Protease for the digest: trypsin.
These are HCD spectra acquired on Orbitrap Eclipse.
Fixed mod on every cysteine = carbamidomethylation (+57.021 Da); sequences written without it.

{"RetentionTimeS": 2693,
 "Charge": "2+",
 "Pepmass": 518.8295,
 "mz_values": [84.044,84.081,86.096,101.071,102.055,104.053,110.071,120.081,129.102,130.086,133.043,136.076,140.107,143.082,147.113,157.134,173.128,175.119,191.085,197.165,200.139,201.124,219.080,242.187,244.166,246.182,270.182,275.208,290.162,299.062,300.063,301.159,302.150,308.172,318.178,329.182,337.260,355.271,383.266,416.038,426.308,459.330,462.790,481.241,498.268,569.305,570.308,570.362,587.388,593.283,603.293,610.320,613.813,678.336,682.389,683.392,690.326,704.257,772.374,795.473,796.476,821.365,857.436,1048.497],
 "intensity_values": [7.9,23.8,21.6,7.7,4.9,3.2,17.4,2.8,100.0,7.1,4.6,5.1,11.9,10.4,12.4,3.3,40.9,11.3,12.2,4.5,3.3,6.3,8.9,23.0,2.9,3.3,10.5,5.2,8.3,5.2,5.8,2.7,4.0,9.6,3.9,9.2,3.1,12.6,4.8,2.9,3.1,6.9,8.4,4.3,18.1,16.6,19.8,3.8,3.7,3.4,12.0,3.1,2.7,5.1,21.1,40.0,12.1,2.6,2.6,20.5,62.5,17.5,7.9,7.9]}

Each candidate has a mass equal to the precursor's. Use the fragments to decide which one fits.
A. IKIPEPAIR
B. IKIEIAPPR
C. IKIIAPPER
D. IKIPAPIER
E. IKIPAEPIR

Selected: C, IKIIAPPER.

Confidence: firm
What each peak is:
- 84.081: immonium K-NH3
- 242.187: b2
- 86.096: immonium L/I
- 682.389: y6
- 795.473: y7
- 498.268: y4
- 569.305: y5
- 355.271: b3
- 175.119: y1
- 84.044: immonium E-H2O
- 102.055: immonium E
- 481.241: y4-NH3
- 337.260: b3-H2O
- 426.308: int(KIIA)